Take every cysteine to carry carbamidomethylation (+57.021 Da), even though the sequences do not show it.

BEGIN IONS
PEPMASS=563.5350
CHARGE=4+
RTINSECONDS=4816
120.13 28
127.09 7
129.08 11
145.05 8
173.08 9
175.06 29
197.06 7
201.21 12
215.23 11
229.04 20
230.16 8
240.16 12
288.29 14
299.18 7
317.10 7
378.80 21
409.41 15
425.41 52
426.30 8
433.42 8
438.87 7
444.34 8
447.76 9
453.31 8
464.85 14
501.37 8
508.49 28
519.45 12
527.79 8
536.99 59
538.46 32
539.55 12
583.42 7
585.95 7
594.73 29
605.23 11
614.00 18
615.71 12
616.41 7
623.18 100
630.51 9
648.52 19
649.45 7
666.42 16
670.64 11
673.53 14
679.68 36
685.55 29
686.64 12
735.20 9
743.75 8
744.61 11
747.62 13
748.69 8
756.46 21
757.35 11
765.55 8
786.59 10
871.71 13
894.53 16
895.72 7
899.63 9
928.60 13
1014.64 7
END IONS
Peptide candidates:
1. EKGFGFVELGDGSGDAFLHIR (confident)
PTMs: none
Chemical formula: C102H151N27O31
Calculated mass: 2250.1069 Da
Matched intensity: 66%
Bond coverage: 16 of 20
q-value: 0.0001
Ion assignments:
mz,ion
623.18,y12^2+
536.99,y10^2+
425.41,y3
679.68,y13^2+
538.46,y4
175.06,y1
685.55,y5
594.73,y11^2+
120.13,Imm-F
508.49,y9^2+
756.46,y6
378.80,y6^2+
614.00,y12-H2O^2+
894.53,b8
666.42,b6
288.29,y2
464.85,y8^2+
928.60,y8
871.71,y7
539.55,y4 isotope
240.16,b2-H2O
519.45,b5
686.64,y5 isotope
757.35,y6 isotope
444.34,b4-H2O
501.37,b5-H2O
765.55,b7
453.31,y13^3+
426.30,y3 isotope

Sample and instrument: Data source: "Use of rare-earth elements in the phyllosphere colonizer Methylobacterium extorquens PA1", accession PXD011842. Species of origin: Methylorubrum extorquens PA1. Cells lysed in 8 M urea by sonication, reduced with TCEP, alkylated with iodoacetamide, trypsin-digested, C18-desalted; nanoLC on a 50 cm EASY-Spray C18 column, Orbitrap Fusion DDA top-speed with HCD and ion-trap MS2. Sample conditions: strain: PA1; material: bacterial cells. Digestion: trypsin. Instrument: Orbitrap Fusion (fragmentation by HCD). Fragment m/z values are accurate only to about 0.5.